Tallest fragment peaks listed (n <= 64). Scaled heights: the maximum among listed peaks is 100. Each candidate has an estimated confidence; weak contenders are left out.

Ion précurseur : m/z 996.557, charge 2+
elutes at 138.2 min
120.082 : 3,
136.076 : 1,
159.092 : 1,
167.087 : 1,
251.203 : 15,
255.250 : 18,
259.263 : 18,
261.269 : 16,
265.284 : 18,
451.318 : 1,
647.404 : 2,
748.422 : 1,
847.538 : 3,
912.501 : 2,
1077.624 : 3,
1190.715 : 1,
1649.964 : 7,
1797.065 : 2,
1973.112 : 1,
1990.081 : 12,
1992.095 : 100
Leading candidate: [TMTpro]-GVSAEYSFPIWK[TMTpro]
How sure: 0.90
Mods: a TMTpro tag on the N-terminus and a TMTpro tag on K12 | Matched intensity: 5% | Cleavages seen: 3 of 11 | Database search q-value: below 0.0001 | Measured neutral mass: 1991.099 Da
Interpreted peaks: 120.082 (imm. F); 136.076 (imm. Y); 159.092 (imm. W); 451.318 (y1); 748.422 (b5); 847.538 (y4)

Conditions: This one is from Cricetulus griseus. Experimental condition: run type: fraction series; strain: CHO-K1 GS; material: cells; extract: tryptic peptides, high pH reversed-phase fraction; fraction: fraction 4. Protease: trypsin. Source instrument: timsTOF Pro.